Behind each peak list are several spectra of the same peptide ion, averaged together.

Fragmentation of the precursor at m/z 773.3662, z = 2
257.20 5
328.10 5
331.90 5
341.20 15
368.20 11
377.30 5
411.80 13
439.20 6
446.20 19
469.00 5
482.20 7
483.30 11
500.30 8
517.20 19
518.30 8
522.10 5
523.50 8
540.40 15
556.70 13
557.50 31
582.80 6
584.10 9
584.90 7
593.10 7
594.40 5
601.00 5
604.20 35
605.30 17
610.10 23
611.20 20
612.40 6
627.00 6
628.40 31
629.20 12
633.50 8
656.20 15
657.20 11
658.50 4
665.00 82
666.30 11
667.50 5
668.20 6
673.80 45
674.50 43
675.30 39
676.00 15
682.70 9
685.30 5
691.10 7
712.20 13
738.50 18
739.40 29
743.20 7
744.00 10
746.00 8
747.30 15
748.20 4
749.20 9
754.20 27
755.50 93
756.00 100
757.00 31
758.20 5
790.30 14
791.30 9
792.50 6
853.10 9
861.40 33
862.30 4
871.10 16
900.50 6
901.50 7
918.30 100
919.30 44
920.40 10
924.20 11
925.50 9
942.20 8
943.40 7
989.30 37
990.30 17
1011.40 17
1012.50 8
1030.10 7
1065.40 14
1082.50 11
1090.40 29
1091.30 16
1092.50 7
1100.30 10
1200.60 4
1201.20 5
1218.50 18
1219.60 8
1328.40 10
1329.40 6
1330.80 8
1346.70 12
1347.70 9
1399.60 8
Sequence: AQQQTAGADASANNAK
Chance of being right: 99%
Modified residues: none
Formula: C60H100N22O26
Matched intensity: 44%
Peak assignments:
y10: 918.30
y14++: 673.80
y10 iso1: 919.30
y11: 989.30
y6: 604.20
y9: 861.40
b5: 557.50
b6: 628.40
y12: 1090.40
b8-NH3: 739.40
b6-H2O or y13++: 610.10
y4: 446.20
y5: 517.20
y13: 1218.50
b11-H2O: 1011.40
y6 iso1: 605.30
y11 iso1: 990.30
y12 iso1: 1091.30
y8: 790.30
y14: 1346.70
b12-H2O: 1082.50
b12: 1100.30
b14: 1328.40
y8 iso1: 791.30
y14 iso1: 1347.70
b11-H2O iso1: 1012.50
y13 iso1: 1219.60
b15: 1399.60
y5 iso1: 518.30
b10: 942.20
y5-NH3: 500.30
b7-NH3: 668.20
y10-H2O: 900.50
b14 iso1: 1329.40
b4-NH3: 439.20
b7: 685.30
b3: 328.10
y13-H2O: 1200.60
y9 iso1: 862.30

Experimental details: Species of origin: Escherichia coli. Peptides were fragmented with CID. Expect fragment mass errors of up to 0.5 m/z.